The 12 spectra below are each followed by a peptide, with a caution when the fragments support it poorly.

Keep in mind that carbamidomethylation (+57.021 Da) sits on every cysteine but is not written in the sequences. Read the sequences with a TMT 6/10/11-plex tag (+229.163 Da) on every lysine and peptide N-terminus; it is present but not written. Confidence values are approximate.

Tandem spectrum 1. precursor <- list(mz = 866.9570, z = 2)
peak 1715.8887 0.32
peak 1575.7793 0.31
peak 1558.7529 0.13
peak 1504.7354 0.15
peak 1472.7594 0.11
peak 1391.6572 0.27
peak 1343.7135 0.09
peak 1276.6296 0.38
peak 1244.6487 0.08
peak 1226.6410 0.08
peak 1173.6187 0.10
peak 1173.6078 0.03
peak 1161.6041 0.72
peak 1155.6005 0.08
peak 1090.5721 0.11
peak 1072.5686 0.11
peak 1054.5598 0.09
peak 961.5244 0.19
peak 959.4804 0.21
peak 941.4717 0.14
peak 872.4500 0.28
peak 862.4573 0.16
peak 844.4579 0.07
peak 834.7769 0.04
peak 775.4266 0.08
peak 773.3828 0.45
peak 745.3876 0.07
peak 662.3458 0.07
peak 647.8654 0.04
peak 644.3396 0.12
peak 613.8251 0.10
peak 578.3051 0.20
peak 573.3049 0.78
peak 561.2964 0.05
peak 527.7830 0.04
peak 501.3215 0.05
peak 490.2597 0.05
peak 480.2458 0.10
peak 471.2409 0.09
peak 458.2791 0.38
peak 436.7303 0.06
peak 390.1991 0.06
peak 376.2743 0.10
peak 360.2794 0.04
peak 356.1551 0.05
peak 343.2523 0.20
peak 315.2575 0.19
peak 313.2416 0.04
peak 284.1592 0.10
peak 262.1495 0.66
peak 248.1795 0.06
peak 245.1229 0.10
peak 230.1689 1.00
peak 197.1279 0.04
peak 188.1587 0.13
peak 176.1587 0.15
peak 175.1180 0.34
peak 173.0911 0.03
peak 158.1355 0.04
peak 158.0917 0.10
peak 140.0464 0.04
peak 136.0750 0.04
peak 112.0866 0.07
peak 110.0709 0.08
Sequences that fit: unassigned

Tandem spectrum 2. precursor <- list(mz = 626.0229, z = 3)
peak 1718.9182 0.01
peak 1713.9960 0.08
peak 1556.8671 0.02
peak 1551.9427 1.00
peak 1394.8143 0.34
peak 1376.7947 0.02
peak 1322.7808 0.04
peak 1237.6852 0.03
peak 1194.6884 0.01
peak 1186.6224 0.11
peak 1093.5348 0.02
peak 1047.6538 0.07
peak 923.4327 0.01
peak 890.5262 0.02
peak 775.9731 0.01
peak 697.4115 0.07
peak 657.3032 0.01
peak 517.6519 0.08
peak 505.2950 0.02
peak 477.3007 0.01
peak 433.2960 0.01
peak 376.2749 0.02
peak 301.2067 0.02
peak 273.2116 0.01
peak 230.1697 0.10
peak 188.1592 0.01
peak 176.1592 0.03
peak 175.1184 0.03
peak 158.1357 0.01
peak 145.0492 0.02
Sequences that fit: unknown

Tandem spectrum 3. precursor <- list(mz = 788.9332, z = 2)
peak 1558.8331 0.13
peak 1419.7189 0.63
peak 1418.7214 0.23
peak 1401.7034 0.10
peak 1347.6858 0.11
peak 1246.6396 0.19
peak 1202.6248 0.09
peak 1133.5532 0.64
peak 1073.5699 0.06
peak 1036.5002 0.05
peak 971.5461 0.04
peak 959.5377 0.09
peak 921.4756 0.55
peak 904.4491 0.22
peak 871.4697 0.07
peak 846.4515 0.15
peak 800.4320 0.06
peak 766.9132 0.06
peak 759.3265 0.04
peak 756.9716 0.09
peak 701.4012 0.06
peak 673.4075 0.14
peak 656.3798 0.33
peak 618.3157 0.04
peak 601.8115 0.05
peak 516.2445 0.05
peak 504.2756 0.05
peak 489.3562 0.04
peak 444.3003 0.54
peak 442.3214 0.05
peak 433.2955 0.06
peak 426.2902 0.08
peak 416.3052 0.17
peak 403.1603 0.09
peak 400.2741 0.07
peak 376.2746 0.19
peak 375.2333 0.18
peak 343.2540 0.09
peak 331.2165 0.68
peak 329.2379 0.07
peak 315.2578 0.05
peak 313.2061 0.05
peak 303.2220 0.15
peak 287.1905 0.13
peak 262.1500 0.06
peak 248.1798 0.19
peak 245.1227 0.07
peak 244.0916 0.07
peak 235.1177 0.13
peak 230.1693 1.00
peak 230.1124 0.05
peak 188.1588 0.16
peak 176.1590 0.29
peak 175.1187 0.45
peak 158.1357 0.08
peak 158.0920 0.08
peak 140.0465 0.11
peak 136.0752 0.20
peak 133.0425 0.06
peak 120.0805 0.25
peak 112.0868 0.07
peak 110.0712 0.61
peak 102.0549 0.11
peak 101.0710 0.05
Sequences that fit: unassigned

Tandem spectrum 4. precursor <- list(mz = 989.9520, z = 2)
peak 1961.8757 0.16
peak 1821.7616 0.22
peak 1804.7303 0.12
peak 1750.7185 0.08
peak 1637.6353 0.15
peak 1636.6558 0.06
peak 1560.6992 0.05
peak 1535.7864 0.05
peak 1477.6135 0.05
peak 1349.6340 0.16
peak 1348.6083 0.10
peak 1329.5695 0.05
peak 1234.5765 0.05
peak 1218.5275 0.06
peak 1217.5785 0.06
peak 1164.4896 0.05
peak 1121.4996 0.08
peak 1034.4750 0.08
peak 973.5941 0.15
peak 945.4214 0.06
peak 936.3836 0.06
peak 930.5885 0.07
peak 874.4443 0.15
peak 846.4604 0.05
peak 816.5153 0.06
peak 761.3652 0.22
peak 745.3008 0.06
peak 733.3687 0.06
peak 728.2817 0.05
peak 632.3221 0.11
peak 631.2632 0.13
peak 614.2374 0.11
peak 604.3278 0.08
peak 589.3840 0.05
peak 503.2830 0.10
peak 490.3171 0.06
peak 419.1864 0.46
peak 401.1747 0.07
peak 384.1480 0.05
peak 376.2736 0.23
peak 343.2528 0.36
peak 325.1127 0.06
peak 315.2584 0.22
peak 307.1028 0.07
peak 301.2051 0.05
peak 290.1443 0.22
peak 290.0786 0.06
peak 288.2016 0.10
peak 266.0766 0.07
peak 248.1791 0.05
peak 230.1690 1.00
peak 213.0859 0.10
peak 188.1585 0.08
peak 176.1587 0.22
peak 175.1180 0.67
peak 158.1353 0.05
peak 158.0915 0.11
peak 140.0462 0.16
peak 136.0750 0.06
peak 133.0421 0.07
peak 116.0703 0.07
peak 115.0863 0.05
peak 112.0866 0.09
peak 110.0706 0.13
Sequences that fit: {"LCEELCSLNPDEDR": "99%"}
Elemental formula: C77[13C]4H132N21[15N]O31S2
Bonds covered: 12 of 13
Fragment assignments: {"112.0866": "Imm-R-17", "133.0421": "Imm-C(cam)", "158.0915": "y1-17", "175.1180": "y1", "213.0859": "internal PD", "230.1690": "tag ion", "290.0786": "internal CE", "290.1443": "y2", "315.2584": "a1", "343.2528": "b1", "401.1747": "y3-18", "419.1864": "y3", "503.2830": "b2", "604.3278": "a3", "614.2374": "y5-17", "631.2632": "y5", "632.3221": "b3", "728.2817": "y6-17", "733.3687": "a4", "745.3008": "y6", "761.3652": "b4", "874.4443": "b5", "945.4214": "y8", "1034.4750": "b6", "1121.4996": "b7", "1218.5275": "y10", "1234.5765": "b8", "1329.5695": "y11-18", "1348.6083": "b9", "1560.6992": "b11", "1636.6558": "y13"}

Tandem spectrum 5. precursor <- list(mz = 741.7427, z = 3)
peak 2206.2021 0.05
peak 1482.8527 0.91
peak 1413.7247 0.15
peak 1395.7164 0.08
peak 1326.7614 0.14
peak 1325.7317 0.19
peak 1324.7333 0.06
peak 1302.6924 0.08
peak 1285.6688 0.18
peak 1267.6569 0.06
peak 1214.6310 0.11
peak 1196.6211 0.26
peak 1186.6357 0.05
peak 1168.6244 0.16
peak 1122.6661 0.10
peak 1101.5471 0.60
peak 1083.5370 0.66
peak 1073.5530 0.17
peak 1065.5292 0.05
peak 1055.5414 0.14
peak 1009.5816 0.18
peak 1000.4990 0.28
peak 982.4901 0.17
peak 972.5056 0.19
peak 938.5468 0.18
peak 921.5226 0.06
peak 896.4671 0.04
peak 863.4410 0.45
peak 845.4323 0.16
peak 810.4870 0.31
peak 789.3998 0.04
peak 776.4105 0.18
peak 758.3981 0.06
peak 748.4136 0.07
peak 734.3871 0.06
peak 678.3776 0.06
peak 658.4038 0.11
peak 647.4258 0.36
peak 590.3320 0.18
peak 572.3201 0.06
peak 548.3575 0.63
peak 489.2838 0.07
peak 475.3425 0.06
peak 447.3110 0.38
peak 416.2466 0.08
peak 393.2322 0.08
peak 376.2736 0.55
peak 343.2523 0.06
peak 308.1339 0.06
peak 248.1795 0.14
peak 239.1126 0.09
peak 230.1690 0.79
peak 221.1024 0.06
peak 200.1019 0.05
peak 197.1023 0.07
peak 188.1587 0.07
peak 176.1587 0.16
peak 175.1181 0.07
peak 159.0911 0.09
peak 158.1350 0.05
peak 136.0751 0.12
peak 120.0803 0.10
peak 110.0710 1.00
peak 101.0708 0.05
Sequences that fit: no reliable match

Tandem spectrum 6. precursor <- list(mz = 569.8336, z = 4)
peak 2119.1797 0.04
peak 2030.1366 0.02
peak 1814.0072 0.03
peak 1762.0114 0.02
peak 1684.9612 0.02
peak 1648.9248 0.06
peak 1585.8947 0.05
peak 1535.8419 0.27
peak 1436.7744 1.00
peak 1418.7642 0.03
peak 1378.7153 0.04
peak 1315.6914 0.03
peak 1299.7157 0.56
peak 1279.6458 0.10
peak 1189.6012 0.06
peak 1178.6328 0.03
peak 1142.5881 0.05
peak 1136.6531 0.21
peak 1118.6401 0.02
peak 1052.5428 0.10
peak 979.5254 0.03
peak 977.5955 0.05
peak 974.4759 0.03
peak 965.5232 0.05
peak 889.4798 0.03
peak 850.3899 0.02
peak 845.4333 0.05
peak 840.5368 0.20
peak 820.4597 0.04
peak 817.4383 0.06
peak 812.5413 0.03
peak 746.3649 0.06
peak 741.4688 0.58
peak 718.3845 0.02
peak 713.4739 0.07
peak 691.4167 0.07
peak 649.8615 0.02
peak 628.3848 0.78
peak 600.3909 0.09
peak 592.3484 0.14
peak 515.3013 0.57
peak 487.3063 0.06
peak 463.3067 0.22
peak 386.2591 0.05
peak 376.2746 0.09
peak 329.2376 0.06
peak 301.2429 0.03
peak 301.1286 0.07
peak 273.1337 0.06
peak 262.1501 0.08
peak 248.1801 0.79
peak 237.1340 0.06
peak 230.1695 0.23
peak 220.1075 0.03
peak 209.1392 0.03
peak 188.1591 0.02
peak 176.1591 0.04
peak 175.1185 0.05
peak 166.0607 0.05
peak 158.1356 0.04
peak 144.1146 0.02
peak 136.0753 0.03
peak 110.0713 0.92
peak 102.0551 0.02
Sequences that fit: no reliable match

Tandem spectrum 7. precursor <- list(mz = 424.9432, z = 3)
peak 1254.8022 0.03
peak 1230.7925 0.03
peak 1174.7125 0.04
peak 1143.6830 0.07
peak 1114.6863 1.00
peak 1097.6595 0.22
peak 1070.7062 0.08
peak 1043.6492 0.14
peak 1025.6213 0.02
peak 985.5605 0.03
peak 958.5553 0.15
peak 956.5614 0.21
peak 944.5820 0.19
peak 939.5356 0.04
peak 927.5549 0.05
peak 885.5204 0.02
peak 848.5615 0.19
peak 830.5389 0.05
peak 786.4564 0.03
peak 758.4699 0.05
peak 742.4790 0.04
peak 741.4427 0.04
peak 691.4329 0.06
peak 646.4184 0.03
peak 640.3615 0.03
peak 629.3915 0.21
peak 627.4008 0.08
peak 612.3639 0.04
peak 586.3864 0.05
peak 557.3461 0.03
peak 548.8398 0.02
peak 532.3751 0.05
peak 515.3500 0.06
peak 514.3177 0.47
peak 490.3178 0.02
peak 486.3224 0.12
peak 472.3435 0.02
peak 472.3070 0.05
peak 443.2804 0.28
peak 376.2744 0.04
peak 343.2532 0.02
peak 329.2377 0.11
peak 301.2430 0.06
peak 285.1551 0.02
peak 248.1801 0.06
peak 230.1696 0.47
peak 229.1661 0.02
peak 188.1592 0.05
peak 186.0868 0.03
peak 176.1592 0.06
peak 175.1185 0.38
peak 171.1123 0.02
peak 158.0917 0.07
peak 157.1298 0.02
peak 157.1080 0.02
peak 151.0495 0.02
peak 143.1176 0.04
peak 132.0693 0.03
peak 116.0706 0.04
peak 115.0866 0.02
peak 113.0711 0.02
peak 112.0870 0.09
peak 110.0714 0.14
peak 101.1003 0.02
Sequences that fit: {"AAAALGGRK": "70%"}
Fragment assignments: {"112.0870": "Imm-R-17", "230.1696": "tag ion", "376.2744": "y1", "443.2804": "b3", "486.3224": "a4", "514.3177": "b4", "515.3500": "y2-17", "532.3751": "y2", "627.4008": "b5", "629.3915": "y4-17", "646.4184": "y4", "741.4427": "b7", "742.4790": "y5-17", "830.5389": "y6"}

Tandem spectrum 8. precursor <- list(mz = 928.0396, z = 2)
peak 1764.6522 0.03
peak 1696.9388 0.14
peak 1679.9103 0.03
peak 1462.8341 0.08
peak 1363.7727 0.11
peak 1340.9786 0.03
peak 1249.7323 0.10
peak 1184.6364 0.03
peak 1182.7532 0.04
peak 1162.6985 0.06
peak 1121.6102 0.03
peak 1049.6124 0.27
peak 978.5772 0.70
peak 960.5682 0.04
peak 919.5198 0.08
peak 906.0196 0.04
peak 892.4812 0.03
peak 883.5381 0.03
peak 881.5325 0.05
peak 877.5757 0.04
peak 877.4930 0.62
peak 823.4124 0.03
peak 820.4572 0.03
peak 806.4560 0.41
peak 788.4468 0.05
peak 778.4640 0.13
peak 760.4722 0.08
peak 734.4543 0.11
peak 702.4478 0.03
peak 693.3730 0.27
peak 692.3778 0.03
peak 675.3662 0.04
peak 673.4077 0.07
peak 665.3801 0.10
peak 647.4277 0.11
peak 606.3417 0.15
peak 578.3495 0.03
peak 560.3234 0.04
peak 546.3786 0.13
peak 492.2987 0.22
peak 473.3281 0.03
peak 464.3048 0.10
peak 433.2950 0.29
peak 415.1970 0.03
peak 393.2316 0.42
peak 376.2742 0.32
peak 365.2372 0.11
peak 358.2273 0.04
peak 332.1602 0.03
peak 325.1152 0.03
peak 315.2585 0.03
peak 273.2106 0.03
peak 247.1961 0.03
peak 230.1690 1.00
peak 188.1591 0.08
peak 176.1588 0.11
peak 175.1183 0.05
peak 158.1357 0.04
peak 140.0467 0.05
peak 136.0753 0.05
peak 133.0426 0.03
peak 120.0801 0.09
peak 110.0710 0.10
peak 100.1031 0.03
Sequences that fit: no confident match

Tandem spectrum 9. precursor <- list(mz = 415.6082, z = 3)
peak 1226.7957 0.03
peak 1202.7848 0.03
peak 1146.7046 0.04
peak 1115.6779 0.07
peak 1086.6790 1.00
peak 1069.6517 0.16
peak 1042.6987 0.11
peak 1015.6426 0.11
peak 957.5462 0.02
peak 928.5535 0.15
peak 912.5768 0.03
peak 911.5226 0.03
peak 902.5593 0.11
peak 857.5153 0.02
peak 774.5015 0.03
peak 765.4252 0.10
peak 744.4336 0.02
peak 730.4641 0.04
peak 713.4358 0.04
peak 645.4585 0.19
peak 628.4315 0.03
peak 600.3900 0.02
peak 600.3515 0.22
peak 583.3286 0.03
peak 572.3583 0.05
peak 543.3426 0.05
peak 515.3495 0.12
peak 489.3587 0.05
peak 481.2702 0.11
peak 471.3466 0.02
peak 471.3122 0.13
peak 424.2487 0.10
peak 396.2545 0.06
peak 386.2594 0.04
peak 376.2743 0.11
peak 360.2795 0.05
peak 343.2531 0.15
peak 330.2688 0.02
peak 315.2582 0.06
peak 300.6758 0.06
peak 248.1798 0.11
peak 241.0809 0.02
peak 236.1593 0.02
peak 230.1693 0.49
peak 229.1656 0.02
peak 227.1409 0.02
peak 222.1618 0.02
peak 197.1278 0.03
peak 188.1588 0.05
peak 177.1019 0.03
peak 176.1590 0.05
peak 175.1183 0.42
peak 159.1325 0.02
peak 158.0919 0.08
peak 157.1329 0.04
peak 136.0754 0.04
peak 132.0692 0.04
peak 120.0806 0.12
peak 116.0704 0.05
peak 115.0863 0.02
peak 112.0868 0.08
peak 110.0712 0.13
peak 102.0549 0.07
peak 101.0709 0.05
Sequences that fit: {"GLAEIKR": "40%", "LGAEIKR": "20%"}
Two adjacent residues could be the other way round.
Fragment assignments under the best match: {"102.0549": "Imm-E", "112.0868": "Imm-R-17", "158.0919": "y1-17", "175.1183": "y1", "230.1693": "tag ion", "471.3122": "b3", "515.3495": "y2-17", "572.3583": "a4", "600.3515": "b4", "600.3900": "internal EIK", "628.4315": "y3-17", "645.4585": "y3", "713.4358": "b5", "774.5015": "y4"}

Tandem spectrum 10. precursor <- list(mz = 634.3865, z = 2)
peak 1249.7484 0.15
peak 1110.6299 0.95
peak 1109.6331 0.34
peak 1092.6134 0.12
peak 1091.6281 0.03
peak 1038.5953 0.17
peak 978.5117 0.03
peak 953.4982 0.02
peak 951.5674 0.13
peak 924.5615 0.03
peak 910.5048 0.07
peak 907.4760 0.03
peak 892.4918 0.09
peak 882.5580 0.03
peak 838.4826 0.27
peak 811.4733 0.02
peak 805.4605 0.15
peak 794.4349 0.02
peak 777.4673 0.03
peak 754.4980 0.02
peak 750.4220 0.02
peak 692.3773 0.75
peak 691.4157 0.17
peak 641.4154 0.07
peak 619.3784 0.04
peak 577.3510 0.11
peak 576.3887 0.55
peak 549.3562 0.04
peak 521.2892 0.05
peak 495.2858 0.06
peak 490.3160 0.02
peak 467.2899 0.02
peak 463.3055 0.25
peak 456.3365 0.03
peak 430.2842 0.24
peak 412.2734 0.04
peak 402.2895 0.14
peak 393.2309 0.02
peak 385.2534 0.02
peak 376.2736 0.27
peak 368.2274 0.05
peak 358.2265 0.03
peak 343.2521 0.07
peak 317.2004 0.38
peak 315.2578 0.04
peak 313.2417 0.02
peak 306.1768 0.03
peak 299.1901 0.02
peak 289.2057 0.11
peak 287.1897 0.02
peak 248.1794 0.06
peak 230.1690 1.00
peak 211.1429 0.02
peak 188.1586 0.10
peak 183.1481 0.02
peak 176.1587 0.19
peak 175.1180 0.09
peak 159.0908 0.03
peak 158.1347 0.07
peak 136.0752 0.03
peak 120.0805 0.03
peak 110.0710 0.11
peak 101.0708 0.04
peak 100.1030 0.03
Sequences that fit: {"SIFDLSK": "95%"}
Elemental formula: C53[13C]8H100N10[15N]2O16
Bonds covered: 6 of 6
Fragment assignments: {"120.0805": "Imm-F", "230.1690": "tag ion", "289.2057": "a1", "317.2004": "b1", "376.2736": "y1", "402.2895": "a2", "412.2734": "b2-18", "430.2842": "b2", "463.3055": "y2", "549.3562": "a3", "576.3887": "y3", "577.3510": "b3", "691.4157": "y4", "692.3773": "b4", "777.4673": "a5", "805.4605": "b5", "838.4826": "y5", "892.4918": "b6", "951.5674": "y6"}

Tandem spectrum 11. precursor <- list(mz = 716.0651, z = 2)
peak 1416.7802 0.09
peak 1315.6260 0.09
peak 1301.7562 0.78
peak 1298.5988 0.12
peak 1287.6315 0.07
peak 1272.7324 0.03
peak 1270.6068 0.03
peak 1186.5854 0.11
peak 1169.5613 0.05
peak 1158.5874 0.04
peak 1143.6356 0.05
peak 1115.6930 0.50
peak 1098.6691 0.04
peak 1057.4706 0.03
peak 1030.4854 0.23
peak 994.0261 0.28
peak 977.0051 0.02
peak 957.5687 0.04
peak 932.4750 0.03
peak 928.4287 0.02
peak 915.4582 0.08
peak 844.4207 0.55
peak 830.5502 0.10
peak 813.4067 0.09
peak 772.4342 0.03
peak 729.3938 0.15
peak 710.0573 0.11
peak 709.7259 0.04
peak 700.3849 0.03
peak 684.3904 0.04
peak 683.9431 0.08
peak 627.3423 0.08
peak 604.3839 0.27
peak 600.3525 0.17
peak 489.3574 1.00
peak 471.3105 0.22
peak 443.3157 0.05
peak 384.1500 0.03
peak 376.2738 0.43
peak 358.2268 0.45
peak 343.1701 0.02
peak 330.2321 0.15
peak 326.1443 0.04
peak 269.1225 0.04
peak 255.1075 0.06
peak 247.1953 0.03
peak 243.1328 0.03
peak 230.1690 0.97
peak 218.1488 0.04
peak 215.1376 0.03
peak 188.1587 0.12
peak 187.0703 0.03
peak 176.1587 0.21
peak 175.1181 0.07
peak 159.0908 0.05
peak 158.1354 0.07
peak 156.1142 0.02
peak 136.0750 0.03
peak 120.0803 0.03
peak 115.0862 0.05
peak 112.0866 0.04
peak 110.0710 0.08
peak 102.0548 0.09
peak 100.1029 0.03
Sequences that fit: no reliable match

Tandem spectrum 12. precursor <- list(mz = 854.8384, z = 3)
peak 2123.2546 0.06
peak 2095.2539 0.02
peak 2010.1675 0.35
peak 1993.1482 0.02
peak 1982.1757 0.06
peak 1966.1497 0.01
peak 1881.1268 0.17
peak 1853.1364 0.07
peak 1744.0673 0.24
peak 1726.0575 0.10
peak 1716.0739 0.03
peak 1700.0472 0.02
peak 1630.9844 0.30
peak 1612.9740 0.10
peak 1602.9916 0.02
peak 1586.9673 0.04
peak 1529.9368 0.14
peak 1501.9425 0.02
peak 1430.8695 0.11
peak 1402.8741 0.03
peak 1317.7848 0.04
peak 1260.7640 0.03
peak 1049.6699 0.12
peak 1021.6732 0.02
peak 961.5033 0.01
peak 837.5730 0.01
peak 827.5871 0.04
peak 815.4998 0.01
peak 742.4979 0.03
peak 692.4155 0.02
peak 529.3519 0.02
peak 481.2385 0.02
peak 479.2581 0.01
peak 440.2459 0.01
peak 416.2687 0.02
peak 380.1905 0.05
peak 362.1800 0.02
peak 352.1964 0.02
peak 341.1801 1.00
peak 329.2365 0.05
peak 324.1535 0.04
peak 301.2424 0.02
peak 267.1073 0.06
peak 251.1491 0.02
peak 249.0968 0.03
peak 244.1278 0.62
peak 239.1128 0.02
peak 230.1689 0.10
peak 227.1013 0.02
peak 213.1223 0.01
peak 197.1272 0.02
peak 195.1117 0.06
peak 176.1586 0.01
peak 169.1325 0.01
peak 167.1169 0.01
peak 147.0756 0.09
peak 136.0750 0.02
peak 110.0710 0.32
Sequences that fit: none found

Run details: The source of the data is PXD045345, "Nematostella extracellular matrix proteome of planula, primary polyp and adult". The material is from Nematostella vectensis. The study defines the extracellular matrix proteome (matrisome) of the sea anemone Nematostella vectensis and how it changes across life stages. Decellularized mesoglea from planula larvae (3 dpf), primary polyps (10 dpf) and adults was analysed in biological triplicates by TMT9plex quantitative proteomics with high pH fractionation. Digestion of the proteins employed trypsin. Data acquired on Q Exactive.